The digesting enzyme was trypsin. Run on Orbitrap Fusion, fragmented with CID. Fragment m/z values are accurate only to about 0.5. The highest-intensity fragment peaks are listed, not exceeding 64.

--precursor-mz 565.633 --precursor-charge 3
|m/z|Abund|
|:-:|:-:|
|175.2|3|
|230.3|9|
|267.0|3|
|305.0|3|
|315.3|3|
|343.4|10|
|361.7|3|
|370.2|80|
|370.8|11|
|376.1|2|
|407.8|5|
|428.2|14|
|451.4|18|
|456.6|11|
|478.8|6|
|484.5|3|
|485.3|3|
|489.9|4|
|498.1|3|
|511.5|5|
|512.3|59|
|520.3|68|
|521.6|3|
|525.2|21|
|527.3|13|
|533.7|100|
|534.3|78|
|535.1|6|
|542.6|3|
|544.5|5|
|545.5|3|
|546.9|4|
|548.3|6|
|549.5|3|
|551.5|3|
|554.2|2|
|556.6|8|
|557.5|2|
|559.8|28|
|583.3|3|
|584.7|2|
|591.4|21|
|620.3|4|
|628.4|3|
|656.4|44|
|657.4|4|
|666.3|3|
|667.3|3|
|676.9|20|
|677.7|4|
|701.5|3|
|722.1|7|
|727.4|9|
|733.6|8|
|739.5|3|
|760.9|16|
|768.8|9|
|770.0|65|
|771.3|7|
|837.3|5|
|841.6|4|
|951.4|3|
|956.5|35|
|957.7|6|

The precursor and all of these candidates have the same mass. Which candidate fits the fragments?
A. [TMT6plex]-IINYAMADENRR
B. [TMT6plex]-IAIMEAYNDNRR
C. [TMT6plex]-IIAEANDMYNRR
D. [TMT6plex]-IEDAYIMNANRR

Answer C: [TMT6plex]-IIAEANDMYNRR.

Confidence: confident
Annotation: 370.2 y5²⁺, 520.3 y8²⁺, 656.4 b4, 956.5 b7, 559.8 p-H2O³⁺, 591.4 y4-NH3, 676.9 y11²⁺, 760.9 b11²⁺, 428.2 y3-NH3 or y6²⁺, 527.3 b3, 343.4 b1, 727.4 b5, 478.8 b7²⁺, 620.3 y10²⁺, 657.4 b4 13C, 841.6 b6, 315.3 a1, 739.5 y5, 175.2 y1